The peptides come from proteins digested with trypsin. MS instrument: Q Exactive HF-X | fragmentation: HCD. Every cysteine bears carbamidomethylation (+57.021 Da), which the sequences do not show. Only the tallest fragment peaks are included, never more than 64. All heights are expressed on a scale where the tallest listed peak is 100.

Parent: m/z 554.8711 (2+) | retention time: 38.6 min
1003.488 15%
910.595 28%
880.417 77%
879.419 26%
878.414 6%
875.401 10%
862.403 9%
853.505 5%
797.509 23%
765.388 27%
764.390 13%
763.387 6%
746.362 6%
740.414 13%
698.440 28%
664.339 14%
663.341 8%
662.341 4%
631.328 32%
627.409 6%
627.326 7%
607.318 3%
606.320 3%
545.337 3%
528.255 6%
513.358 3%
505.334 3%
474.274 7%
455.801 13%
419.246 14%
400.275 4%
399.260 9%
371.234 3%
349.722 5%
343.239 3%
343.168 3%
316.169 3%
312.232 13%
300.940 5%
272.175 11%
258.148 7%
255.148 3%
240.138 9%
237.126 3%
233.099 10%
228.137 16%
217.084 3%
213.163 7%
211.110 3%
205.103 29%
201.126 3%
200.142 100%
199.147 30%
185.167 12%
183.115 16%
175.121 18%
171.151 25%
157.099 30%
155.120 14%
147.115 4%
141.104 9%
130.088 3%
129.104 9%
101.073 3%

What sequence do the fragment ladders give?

The precursor's neutral mass is 1107.728 Da, given m/z 554.8711 and charge 2+.

Stepping through the y ions from the C-terminus, beginning from water plus a proton (19.018):
y1 175.121: +156.103 = R
y2 272.175: +97.054 = P
y3 400.275: +128.100 = K
y4 513.358: +113.083 = L/I
y6 698.440: +185.082 = perhaps A + N, or G + Q (order unknown)
y7 797.509: +99.069 = V
y8 910.595: +113.086 = L/I
Beyond the last y ion, up to the whole peptide (MH+): 198.14 = possibly V + V

b series, read from the N-terminus, starting from a proton (1.007):
b2 199.147: +198.140 = possibly V + V
b3 312.232: +113.085 = L/I

What the steps support is [198.140]LV[185.082]LKPR; they leave the rest open. Read L as L or I.

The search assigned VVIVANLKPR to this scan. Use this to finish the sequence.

The gap of 198.140 is VV, calculated 198.137.
The gap of 185.082 is AN, calculated 185.080.
Peptide mass: 1107.713 Da (calculated).

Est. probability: 99%
Fragment matches: y1 at 175.121; y2 at 272.175; y3 at 400.275; y4 at 513.358; y6 at 698.440; y6++ at 349.722; y7 at 797.509; y7++ at 399.260; y8 at 910.595; y8++ at 455.801; y9++ at 505.334; b2 at 199.147; b3 at 312.232; y2-NH3 at 255.148; a2 at 171.151
Likely also present: GSLLLVTHDR [z=2] - b3 at 258.148; b4 at 371.234; y5 at 627.326; y6 at 740.414; y7 at 853.505